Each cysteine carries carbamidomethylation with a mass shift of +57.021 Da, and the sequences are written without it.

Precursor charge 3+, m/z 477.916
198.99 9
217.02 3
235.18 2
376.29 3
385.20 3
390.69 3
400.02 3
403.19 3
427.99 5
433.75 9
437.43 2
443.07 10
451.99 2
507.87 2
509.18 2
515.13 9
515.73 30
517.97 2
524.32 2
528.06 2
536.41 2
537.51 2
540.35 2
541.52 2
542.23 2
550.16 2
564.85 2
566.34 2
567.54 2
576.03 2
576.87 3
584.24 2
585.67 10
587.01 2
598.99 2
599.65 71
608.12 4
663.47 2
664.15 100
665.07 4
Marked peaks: {"403.19": "y(4)", "585.67": "y(10)^2", "515.73": "b(8)^2", "599.65": "b(10)^2 +PA", "664.15": "b(11)^2 +E", "217.02": "y(2)-H2O", "433.75": "y(11)-H2O^3", "443.07": "b(11)^3 or b(7)-NH3^2"}
Proposed peptide: DFNIRRVQPAES (90%)
Modified residues: none
Calculated mass: 1430.7266 Da
Share of listed intensity explained: 73%
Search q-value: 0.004
Protein: Ribosome production factor 2 homolog (SPAC926.08c, Q9UUG1)
Location: 228-239
Species: Schizosaccharomyces pombe
Order not fixed by the main ion series: D1-F2, N3-Q8, P9-A10

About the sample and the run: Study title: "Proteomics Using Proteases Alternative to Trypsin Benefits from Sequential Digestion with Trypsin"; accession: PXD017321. Species sampled: Schizosaccharomyces pombe OY26. Recorded for this sample: strain: oy26; material: whole cell lysate; extract: in-gel digest with AspN. For digestion, Asp-N was used. Spectra were acquired by CID fragmentation; the instrument was LTQ Orbitrap Elite. Expect fragment mass errors of up to 0.5 m/z.